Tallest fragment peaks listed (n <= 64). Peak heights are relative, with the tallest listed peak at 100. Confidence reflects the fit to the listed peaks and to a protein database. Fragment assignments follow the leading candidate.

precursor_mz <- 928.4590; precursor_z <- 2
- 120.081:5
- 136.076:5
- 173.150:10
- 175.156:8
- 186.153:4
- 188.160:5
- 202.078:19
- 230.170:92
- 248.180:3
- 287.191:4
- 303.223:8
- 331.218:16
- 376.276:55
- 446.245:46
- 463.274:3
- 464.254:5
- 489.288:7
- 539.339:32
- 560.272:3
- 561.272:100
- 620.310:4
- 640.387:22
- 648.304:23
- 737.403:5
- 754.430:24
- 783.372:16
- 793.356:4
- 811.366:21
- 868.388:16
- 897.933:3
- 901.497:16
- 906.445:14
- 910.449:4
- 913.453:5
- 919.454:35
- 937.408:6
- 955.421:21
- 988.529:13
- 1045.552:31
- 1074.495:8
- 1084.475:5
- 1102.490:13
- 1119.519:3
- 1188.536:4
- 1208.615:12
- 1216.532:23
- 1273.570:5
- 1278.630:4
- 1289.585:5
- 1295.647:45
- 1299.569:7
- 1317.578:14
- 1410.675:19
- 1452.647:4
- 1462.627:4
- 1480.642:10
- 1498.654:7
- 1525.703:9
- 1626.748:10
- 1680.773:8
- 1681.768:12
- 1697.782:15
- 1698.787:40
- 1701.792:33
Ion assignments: y1 376.28, y2 539.34, y3 640.39, y4 754.43, y5 901.50, y6 988.53, y7 1045.55, y8 1208.62, y9 1295.65, y10 1410.68, y11 1525.70, b1 331.22, b2 446.25, b3 561.27, b4 648.30, b5 811.37, b6 868.39, b7 955.42, b8 1102.49, b9 1216.53, b10 1317.58, b11 1480.64, y4-NH3 737.40, y9-NH3 1278.63, b5-H2O 793.36, b7-H2O 937.41, b8-H2O 1084.48, b10-H2O 1299.57, b11-H2O 1462.63, a1 303.22, a4 620.31, a5 783.37, a8 1074.50, a9 1188.54, a10 1289.59, a11 1452.65, precursor-H2O++ 919.45, imm(F) 120.08, imm(Y) 136.08, cleaved tag 230.17
Best hit: (tmt)-TDDSYGSFNTYK(tmt) [confident]
Modified residues: a TMT 6/10/11-plex tag on the N-terminus and a TMT 6/10/11-plex tag on K12
Chemical formula: C77[13C]8H124N16[15N]2O28
Intensity explained: 78%
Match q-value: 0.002
Residues whose order the peaks leave open: none

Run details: The sample under study is from Chryseobacterium sp. P567. Conditions of this sample: strain: WX1; material: cells; time: 24 h; medium: doxycycline degradation medium. Proteins were cut into peptides with trypsin. Fragmentation by HCD; spectra measured on Orbitrap Exploris 480.